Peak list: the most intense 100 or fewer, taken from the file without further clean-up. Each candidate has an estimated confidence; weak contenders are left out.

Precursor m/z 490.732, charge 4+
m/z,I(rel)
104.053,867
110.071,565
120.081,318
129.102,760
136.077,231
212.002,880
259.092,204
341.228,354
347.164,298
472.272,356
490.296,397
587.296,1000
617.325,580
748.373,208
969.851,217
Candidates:
1. RLAMDMEEVHMPGTNTK [0.90]
Calculated mass: 1958.9012 Da
Explained intensity: 68%
Bond coverage: 5 of 16
Protein match: Teichoic acid poly(glycerol phosphate) polymerase (tagF, P13485)
Residues the ladder does not order: R1-A3, M6-H10, P12-K17
Identified fragments:
  617.325 y6
  748.373 y7
  341.228 b3
  472.272 b4
  587.296 b5
  129.102 y1-H2O
  259.092 int(EE)
  104.053 imm(M)
  110.071 imm(H)

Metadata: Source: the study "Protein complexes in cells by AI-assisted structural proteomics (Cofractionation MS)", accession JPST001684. Sample organism: Bacillus subtilis subsp. subtilis str. 168. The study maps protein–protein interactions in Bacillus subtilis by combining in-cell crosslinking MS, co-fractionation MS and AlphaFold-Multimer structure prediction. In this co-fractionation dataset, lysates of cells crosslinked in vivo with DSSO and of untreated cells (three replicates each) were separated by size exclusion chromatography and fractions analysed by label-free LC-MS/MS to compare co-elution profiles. Proteolysis was carried out with trypsin. The instrument was Q Exactive.